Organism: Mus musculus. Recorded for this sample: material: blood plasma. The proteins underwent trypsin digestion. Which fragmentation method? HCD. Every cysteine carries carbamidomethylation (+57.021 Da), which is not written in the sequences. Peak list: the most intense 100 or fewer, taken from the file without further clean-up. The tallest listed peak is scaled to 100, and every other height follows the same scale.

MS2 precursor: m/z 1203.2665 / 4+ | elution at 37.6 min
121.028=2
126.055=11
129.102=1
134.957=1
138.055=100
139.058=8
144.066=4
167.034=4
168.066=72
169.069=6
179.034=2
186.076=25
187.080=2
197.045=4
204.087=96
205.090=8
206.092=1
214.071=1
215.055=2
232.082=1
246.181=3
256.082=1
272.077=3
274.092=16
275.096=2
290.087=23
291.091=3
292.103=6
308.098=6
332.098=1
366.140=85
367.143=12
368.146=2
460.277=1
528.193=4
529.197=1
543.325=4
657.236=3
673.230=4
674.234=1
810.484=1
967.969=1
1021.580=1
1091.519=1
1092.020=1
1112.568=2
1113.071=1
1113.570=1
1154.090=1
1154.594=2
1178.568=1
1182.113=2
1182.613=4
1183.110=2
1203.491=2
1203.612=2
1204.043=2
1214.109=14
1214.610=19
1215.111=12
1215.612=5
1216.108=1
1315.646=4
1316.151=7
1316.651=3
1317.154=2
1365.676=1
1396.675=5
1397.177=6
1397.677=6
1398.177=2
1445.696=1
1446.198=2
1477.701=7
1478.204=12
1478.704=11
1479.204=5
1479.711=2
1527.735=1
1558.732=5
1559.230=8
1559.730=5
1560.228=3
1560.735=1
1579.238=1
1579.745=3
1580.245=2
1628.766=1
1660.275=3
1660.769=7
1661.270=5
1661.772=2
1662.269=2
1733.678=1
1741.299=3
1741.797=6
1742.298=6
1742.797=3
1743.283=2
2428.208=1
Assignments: no assignments
Sequence: none found
Measured neutral mass: 4809.037 Da